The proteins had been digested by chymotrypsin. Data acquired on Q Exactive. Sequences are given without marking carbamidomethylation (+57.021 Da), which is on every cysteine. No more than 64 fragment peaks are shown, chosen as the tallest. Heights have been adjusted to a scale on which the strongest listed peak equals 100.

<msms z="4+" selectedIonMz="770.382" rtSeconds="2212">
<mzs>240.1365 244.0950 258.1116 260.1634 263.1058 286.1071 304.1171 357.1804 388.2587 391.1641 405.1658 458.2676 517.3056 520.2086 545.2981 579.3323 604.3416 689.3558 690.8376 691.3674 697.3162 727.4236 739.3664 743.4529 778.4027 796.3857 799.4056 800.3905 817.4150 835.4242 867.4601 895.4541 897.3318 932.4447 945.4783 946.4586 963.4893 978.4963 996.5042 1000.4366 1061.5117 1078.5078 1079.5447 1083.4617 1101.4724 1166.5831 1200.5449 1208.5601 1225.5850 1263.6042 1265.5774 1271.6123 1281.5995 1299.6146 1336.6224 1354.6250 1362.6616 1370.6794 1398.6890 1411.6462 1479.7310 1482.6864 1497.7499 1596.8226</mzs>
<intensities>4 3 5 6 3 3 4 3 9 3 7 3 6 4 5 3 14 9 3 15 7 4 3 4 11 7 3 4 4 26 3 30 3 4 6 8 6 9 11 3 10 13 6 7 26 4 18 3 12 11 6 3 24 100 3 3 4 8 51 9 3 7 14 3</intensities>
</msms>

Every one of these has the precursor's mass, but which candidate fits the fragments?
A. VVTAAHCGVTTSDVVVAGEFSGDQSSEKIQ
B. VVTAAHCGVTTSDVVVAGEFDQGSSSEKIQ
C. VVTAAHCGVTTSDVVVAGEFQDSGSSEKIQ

Final answer: B, VVTAAHCGVTTSDVVVAGEFDQGSSSEKIQ.

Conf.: 0.99
Interpreted peaks:
- internal-DQ, 244.10
- internal-AGE, 258.11
- y2, 260.16
- internal-FD, 263.11
- internal-TSD-H2O, 286.11
- internal-TSD, 304.12
- internal-VAGE, 357.18
- y3, 388.26
- internal-FDQ, 391.16
- internal-TTSD, 405.17
- internal-SEKI, 458.27
- y4, 517.31
- internal-EFDQ, 520.21
- b6, 579.33
- y5, 604.34
- b14-H2O²⁺, 690.84
- y6, 691.37
- y13-H2O²⁺, 697.32
- b7, 739.37
- y7, 778.40
- b8, 796.39
- y8-H2O, 817.42
- y8, 835.42
- a9, 867.46
- b9, 895.45
- y9-H2O, 945.48
- y9-NH3, 946.46
- y9, 963.49
- b10-H2O, 978.50
- b10, 996.50
- y10, 1078.51
- b11-H2O, 1079.54
- b12-H2O, 1166.58
- y11-NH3, 1208.56
- y11, 1225.59
- a13, 1271.61
- b26²⁺, 1281.60
- b13, 1299.61
- y12-H2O, 1336.62
- y12, 1354.63
- a14, 1370.68
- b14, 1398.69
- y13, 1411.65
- b15-H2O, 1479.73
- y14, 1482.69
- b15, 1497.75
- b16, 1596.82